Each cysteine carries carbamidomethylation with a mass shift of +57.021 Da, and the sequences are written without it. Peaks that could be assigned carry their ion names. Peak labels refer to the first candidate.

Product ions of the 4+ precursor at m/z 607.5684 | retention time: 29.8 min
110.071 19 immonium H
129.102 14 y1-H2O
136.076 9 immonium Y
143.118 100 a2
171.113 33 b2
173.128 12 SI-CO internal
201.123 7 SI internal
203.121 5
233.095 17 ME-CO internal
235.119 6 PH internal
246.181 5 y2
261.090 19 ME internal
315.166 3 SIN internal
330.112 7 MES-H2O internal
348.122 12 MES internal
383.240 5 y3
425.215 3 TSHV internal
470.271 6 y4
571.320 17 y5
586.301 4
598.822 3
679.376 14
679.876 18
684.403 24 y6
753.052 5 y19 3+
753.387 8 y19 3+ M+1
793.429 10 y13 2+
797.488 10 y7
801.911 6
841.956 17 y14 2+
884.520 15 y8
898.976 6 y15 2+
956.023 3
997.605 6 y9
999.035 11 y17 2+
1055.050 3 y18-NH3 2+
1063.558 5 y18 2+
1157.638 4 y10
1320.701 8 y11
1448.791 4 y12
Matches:
1. AVMESINPHKYCLSILTSHVK, probability 99%
Molecular formula: C107H175N29O31S2
Calculated monoisotopic mass: 2426.2450 Da
Cleavages seen: 17 of 20
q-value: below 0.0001
Species: Homo sapiens
Observed mass: 2426.244 Da
Residues whose order the peaks leave open: A1-V2, S5-I6, V20-K21

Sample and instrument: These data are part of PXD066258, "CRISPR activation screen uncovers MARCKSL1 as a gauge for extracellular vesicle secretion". The sample was prepared from Homo sapiens. Peptides were produced with trypsin as the protease. MS2 fragmentation method: HCD.